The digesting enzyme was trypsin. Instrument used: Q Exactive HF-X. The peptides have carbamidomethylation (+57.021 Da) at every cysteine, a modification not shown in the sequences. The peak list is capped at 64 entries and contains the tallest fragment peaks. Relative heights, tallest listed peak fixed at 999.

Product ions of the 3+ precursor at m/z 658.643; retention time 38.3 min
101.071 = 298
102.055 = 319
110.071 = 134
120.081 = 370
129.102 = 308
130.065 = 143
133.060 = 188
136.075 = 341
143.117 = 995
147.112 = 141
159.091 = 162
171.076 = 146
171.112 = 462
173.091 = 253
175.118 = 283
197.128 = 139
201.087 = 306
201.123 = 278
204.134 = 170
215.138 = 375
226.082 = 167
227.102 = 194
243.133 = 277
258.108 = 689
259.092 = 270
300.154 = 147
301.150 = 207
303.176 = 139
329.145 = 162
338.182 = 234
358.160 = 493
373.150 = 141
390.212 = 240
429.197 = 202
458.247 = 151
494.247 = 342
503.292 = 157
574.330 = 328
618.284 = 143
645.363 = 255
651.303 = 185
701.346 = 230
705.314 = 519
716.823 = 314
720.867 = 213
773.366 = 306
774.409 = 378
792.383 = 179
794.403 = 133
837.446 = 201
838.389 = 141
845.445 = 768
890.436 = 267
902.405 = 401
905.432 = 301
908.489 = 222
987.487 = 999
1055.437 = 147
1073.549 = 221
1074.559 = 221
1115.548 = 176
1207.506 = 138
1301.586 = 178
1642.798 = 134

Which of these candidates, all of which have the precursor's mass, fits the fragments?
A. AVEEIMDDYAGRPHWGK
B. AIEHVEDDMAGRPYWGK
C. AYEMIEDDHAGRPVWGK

A, peptide AVEEIMDDYAGRPHWGK. Matched fragment ions of the b and y series: 13 for A, 3 for B and 3 for C.

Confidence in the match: confident
Fragment matches: a2 143.117; int(VEE) 358.160; b2 171.112; y15^2 902.405; imm Y 136.075; imm E 102.055; y12^2 716.823; y1-H2O 129.102; y13^2 773.366; y3 390.212; y8 908.489; b4 429.197; y7 837.446; y11^2 651.303; y11 1301.586; y2 204.134; imm W 159.091; b3 300.154; y1 147.112; imm H 110.071